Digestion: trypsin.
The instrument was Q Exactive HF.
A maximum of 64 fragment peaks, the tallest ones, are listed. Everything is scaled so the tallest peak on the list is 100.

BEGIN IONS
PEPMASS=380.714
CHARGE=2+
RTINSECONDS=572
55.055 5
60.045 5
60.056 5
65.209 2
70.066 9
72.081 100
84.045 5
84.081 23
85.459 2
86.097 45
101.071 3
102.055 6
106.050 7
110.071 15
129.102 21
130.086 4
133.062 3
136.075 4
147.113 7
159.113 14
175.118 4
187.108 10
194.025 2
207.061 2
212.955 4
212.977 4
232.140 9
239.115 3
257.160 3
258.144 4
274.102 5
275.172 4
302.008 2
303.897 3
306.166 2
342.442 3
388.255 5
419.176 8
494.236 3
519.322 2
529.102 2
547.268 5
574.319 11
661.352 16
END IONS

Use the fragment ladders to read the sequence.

Precursor m/z 380.714, charge 2+, neutral mass 759.413 Da.

y ladder (C-terminus first), start = water + proton (19.018):
y1 147.113: +128.095 = K
y2 275.172: +128.059 = Q
y3 388.255: +113.083 = L/I
y? 574.319: +186.064 = a gap consistent with W, or A + D, or E + G
y? 661.352: +87.033 = S
MH+ - last y ion: 99.07 = V

Putting the steps together: VS<gap 186.064>LQK. This is not a full sequence. Mass does not tell L from I, so L stands for either.

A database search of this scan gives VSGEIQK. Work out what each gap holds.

186.064 Da is GE, whose residues add up to 186.064.
Total: 759.413 Da calculated, 759.413 Da from the precursor.

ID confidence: 0.95
Matched peaks:
m/z 60.045: Imm-S
m/z 72.081: Imm-V
m/z 84.045: Imm-E-H2O
m/z 84.081: Imm-K-NH3
m/z 86.097: Imm-L/I
m/z 101.071: Imm-Q
m/z 102.055: Imm-E
m/z 129.102: y1-H2O
m/z 130.086: y1-NH3
m/z 147.113: y1
m/z 159.113: a2
m/z 187.108: b2
m/z 257.160: y2-H2O
m/z 258.144: y2-NH3
m/z 274.102: int(SGE)
m/z 275.172: y2
m/z 388.255: y3
m/z 574.319: y5
m/z 661.352: y6